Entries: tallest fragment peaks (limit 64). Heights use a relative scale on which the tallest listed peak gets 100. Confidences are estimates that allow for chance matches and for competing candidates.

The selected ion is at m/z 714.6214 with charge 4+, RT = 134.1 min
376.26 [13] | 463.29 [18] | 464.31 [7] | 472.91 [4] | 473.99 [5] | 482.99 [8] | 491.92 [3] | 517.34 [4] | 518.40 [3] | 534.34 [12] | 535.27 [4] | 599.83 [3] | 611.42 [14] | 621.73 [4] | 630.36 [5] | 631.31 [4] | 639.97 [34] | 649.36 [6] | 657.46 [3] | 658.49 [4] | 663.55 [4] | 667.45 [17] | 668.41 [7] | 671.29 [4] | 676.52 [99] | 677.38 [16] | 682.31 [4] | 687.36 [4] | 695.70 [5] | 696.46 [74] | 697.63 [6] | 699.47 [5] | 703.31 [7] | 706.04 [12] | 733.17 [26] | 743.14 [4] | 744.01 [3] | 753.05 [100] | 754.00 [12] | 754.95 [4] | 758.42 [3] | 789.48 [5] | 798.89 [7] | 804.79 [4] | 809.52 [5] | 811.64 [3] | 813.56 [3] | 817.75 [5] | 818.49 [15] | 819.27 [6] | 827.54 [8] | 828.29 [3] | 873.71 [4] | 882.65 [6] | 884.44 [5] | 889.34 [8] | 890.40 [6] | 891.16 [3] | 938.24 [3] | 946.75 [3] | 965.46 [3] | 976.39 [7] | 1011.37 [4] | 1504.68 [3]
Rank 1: [TMT6plex]-SSLSC[Carbamidomethyl]SLQEGLIPGSQFWDASK[TMT6plex] (0.99)
Modified residues: a TMT 6/10/11-plex tag on the N-terminus, carbamidomethylation on C5 and a TMT 6/10/11-plex tag on K22; Theoretical neutral mass: 2854.4577 Da; Precursor error: -0.4 ppm; Intensity explained: 64%; Backbone bonds with an ion: 9 of 21; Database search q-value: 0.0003; From protein: DNA mismatch repair protein Msh6 (MSH6, P52701); Residues: 611-632; Species: Homo sapiens; Precursor neutral mass: 2854.456 Da; Order not shown by the fragments: S1-Q8, P13-W18
What each peak is:
- y1, 376.26
- y2, 463.29
- y2 isotope, 464.31
- y3, 534.34
- y3 isotope, 535.27
- b9^2, 611.42
- b10^2, 639.97
- y4, 649.36
- y10-H2O^2, 667.45
- y10^2, 676.52
- b11^2, 696.46
- y11^2, 733.17
- b12^2, 753.05
- y12^2, 789.48
- y14^2, 882.65
- y6-NH3, 965.46
- b12, 1504.68

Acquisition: The biological material was derived from Homo sapiens. Sample conditions: fraction: 18. The protein sample was treated with trypsin for digestion. How were the spectra acquired? On Orbitrap Fusion Lumos, using CID. The fragment scans are low resolution (about ±0.5 m/z).